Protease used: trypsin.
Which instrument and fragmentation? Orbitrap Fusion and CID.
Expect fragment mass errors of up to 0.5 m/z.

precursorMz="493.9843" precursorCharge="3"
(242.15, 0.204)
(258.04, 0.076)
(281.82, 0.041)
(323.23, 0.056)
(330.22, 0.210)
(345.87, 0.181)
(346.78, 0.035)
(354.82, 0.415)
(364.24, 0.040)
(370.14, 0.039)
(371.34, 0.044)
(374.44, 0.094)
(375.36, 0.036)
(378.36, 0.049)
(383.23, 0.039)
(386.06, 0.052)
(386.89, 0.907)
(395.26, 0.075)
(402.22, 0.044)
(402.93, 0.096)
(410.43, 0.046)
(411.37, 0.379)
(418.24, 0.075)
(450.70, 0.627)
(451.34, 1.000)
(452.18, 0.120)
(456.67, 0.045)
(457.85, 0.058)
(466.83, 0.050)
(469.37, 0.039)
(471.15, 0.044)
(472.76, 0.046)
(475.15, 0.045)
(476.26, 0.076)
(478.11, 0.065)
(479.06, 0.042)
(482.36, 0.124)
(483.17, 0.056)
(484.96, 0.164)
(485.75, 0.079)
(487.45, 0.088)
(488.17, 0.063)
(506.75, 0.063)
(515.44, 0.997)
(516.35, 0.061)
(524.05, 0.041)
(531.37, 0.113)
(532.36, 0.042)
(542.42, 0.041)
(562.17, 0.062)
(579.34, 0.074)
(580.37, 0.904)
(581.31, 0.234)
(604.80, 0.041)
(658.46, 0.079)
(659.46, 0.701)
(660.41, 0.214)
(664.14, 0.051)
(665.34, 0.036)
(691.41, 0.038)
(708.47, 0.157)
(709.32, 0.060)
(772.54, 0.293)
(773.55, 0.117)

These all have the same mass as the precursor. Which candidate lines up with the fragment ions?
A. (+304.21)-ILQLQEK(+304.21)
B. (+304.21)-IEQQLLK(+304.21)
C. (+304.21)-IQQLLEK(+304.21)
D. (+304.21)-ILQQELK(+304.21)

The answer is (+304.21)-ILQLQEK(+304.21), option A. b and y ion matches: 10 for A, 5 for B, 5 for C and 7 for D.

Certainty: 99%
Interpreted peaks: y(1) (451.34), y(2) (580.37), y(3) (708.47), y(3) 2+ (354.82), y(4) 2+ (411.37), b(1) (418.24), b(2) (531.37), b(3) (659.46), b(3) 2+ (330.22), b(4) (772.54), b(4) 2+ (386.89), b(5) 2+ (450.70), b(6) 2+ (515.44), y(3)-NH3 (691.41), y(1) iso1 (452.18), b(2) iso1 (532.36), y(2) iso1 (581.31), b(3) iso1 (660.41), y(3) iso1 (709.32), b(4) iso1 (773.55)